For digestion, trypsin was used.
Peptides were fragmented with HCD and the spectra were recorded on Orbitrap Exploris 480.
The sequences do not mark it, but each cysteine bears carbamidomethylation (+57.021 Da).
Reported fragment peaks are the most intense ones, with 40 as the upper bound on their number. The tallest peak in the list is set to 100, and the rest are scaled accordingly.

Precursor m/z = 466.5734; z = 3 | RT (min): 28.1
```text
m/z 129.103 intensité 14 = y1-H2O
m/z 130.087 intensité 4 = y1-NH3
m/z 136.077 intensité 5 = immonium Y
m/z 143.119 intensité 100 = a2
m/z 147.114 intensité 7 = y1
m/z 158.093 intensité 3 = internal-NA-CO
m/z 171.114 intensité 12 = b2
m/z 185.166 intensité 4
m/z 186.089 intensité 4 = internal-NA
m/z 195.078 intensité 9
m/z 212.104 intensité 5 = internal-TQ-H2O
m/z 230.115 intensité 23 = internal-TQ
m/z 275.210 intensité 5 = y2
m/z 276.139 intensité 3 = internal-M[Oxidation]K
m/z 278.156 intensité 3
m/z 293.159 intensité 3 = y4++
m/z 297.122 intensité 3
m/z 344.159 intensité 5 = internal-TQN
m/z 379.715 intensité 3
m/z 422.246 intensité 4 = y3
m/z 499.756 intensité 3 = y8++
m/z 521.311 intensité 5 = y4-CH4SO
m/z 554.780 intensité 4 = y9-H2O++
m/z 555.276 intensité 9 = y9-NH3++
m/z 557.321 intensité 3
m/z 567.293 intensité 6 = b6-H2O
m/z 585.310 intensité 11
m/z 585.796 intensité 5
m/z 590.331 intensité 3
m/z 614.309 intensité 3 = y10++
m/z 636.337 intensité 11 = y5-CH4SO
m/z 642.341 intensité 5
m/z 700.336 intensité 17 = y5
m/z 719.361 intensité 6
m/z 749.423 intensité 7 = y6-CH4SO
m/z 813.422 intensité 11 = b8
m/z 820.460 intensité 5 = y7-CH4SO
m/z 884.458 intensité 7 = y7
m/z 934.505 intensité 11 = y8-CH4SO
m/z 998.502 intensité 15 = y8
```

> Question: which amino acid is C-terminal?
K = lysine.

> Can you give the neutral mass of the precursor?
Evaluating 3 × (m/z − 1.00728) gives 1396.698 Da.

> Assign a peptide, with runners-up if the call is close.
GITQNALDYM[Oxidation]KK - very strong, 99%